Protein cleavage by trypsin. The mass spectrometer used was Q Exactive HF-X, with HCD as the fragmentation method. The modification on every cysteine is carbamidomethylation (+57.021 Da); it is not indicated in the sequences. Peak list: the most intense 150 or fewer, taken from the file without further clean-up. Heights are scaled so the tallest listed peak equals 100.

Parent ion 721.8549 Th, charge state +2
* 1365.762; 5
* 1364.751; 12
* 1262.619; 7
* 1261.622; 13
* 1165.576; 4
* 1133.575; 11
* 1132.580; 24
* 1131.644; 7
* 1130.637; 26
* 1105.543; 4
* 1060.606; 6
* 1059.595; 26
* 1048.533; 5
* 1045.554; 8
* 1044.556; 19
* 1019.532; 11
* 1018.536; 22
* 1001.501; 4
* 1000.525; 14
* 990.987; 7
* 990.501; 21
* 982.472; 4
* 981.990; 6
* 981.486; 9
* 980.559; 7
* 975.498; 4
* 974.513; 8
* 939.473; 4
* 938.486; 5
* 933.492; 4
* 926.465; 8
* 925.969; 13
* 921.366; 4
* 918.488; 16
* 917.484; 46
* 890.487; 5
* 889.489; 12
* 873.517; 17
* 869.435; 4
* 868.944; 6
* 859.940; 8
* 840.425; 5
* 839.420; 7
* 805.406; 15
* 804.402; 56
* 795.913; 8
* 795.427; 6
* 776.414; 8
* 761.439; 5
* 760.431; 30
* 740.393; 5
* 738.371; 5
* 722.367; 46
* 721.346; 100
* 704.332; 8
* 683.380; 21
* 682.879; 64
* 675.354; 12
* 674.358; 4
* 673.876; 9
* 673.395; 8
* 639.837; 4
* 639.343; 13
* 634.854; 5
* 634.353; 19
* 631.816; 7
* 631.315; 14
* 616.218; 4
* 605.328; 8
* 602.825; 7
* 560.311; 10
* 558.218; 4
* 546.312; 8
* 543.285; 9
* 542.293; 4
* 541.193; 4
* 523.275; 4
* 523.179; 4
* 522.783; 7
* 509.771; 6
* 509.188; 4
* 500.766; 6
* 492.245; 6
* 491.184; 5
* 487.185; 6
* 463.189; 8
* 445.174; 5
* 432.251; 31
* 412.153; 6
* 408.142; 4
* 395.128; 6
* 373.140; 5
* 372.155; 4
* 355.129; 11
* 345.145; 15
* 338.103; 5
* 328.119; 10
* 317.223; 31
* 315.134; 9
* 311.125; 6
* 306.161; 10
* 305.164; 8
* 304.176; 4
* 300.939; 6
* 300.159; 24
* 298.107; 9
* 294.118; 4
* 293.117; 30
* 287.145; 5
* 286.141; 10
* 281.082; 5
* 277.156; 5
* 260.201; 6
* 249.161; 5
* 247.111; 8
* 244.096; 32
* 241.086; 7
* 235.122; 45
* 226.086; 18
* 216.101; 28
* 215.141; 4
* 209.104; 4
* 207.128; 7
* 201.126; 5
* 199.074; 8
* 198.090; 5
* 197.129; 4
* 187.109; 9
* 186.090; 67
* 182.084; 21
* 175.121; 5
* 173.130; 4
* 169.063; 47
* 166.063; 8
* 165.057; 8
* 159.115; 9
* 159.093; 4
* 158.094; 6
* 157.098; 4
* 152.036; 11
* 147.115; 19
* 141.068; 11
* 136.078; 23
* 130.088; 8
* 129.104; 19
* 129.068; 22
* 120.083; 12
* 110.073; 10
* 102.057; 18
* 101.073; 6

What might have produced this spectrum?
FRIEEEITNEY
Est. probability: 99%
Other contenders: none found

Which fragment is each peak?
182.08  y1
311.13  y2
546.31  b4
675.35  b5
804.40  b6
917.48  b7
1018.54  b8
509.77  b8^2+
1132.58  b9
1261.62  b10
631.32  b10^2+
293.12  y2-H2O
408.14  y3-NH3
1000.53  b8-H2O
1001.50  b8-NH3
500.77  b8-H2O^2+
889.49  a7
345.15  int TNE
102.06  immonium E
120.08  immonium F
136.08  immonium Y
294.12  y2-H2O isotope
631.82  b10^2+ isotope
805.41  b6 isotope
890.49  a7 isotope
918.49  b7 isotope
1019.53  b8 isotope
1133.58  b9 isotope
1262.62  b10 isotope

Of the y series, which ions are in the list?
y1 and y2.